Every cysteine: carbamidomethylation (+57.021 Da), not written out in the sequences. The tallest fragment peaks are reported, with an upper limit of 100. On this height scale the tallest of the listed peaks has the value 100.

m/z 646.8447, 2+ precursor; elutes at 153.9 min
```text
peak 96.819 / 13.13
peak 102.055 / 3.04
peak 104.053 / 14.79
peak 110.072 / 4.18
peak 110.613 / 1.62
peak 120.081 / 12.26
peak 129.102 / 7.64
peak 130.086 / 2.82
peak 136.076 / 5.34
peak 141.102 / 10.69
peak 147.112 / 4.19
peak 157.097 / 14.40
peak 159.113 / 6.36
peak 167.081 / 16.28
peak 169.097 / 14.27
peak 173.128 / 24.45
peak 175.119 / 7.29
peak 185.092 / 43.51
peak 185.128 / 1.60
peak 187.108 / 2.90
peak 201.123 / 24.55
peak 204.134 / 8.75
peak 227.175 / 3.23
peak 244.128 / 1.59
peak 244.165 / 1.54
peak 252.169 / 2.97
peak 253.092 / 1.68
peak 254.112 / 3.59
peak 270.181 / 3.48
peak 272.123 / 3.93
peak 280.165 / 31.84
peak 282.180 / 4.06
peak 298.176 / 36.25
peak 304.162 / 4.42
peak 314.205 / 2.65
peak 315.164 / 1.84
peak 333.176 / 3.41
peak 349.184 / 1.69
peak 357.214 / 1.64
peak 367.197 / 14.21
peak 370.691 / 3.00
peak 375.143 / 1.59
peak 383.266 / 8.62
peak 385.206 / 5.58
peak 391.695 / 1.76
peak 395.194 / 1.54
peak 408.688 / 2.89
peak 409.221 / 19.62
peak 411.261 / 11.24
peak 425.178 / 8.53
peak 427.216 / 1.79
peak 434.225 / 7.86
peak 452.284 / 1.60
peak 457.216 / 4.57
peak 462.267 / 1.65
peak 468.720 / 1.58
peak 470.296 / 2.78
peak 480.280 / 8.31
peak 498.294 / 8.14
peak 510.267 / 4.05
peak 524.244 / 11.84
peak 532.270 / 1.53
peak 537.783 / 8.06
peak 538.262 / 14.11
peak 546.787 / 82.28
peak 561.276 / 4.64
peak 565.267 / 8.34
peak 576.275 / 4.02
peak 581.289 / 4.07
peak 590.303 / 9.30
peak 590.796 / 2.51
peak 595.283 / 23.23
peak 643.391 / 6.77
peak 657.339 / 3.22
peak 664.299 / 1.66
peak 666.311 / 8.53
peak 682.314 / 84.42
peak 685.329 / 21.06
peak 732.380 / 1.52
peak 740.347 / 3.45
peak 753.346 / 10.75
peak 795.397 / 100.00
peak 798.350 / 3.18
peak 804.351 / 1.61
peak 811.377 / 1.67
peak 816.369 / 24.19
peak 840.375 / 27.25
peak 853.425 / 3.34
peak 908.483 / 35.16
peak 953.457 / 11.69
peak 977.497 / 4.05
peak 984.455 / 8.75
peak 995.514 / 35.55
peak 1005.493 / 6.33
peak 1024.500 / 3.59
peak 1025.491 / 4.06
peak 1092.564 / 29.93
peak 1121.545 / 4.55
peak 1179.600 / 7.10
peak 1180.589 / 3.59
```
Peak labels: y1 = 175.119, y3 = 409.221, y4 = 524.244, y5 = 595.283, y6 = 682.314, y7 = 795.397, y8 = 908.483, y9 = 995.514, y10 = 1092.564, y10^2 = 546.787, y11 = 1179.600, y11^2 = 590.303, b2 = 201.123, b3 = 298.176, b4 = 385.206, b5 = 498.294, y6-H2O = 664.299, y9-H2O = 977.497, y10-H2O^2 = 537.783, b3-H2O = 280.165, b4-H2O = 367.197, b5-H2O = 480.280, a2 = 173.128, a3 = 270.181, a4 = 357.214, a5 = 470.296, SP-CO internal = 157.097, SP-H2O internal = 167.081, SP internal = 185.092, IL internal = 227.175, SPS-H2O internal = 254.112, SPS internal = 272.123, SIL internal = 314.205, PSIL internal = 411.261, imm. F = 120.081
Assignment: ISPSILSADFSR [near certain]
Monoisotopic mass: 1291.6772 Da; Error: -1.8 ppm; Backbone bonds with an ion: 10 of 11; Measured neutral mass: 1291.675 Da; Specificity: one end was not made by the enzyme; Residues the ladder does not order: F10-S11

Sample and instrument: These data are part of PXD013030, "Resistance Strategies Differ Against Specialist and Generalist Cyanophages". The sample: organism: Synechococcus; treatment: cyanophage infection. Digestion: trypsin. The fragmentation method was HCD, and the measurements were made on Q Exactive.